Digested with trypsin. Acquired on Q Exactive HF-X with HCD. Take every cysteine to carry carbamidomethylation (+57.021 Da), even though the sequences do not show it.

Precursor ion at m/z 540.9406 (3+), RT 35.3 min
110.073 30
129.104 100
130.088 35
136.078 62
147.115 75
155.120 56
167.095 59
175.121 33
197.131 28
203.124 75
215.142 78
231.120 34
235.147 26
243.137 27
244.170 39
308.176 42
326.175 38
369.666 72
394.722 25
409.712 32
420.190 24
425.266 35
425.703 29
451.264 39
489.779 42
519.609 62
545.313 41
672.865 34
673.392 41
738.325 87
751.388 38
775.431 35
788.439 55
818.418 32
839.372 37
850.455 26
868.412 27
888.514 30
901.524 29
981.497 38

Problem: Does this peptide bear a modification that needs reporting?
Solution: Yes, list oxidation on M1.

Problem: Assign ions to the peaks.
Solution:
519.609: p-CH4SO+++
788.439: y6+
545.313: y4+
451.264: y7++
672.865: y11++
175.121: y1+
901.524: y7+
394.722: y6++

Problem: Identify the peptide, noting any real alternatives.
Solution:
#1 M(ox)ESNEIIDKEQLR	99%